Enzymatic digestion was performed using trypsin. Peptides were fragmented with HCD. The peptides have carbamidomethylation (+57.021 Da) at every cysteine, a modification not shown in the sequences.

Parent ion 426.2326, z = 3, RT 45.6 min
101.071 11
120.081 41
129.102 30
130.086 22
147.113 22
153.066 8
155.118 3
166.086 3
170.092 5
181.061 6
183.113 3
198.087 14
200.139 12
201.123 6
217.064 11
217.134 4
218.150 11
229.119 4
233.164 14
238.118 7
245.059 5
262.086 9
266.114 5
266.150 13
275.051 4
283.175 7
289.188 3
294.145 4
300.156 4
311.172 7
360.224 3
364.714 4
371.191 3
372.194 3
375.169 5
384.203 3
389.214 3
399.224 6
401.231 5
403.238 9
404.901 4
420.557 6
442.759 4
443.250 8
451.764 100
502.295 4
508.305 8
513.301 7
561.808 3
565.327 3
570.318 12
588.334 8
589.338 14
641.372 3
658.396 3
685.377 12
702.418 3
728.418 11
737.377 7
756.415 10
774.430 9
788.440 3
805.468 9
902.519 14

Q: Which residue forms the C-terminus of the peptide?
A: Lysine, written K.

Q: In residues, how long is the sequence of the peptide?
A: Residues: 11.

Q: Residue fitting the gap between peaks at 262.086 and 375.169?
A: That is a gap of 113.083, so it matches leucine or isoleucine (L/I) (residue mass 113.084).

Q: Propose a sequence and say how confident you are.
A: M(+15.99)NIPFRIGNAK
ID confidence: 99%

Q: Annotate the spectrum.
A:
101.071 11 ?
120.081 41 F immonium
129.102 30 y1-H2O
130.086 22 y1-NH3
147.113 22 y1
153.066 8 ?
155.118 3 ?
166.086 3 ?
170.092 5 ?
181.061 6 ?
183.113 3 ?
198.087 14 b2-CH4SO
200.139 12 y2-H2O
201.123 6 y2-NH3
217.064 11 ?
217.134 4 ?
218.150 11 y2
229.119 4 ?
233.164 14 ?
238.118 7 ?
245.059 5 b2-NH3
262.086 9 b2
266.114 5 ?
266.150 13 ?
275.051 4 ?
283.175 7 ?
289.188 3 ?
294.145 4 ?
300.156 4 ?
311.172 7 b3-CH4SO
360.224 3 ?
364.714 4 ?
371.191 3 ?
372.194 3 ?
375.169 5 b3
384.203 3 ?
389.214 3 y4
399.224 6 ?
401.231 5 PFR internal
403.238 9 y7 2+
404.901 4 p-CH4SO 3+
420.557 6 p-NH3 3+
442.759 4 ?
443.250 8 y8-NH3 2+
451.764 100 y8 2+
502.295 4 y5
508.305 8 y9 2+
513.301 7 ?
561.808 3 ?
565.327 3 y10 2+
570.318 12 ?
588.334 8 ?
589.338 14 ?
641.372 3 y6-NH3
658.396 3 y6
685.377 12 PFRIGN internal
702.418 3 ?
728.418 11 ?
737.377 7 ?
756.415 10 ?
774.430 9 ?
788.440 3 y7-NH3
805.468 9 y7
902.519 14 y8

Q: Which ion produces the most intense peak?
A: That's y8 2+ at m/z 451.764, in other words the last 8 residues (PFRIGNAK), charge 2+.

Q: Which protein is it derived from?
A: Phosphoserine aminotransferase (PSAT1, Q9Y617), residues 301 to 311.

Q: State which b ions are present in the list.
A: b2 and b3.

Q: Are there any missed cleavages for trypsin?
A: 1, namely after R6.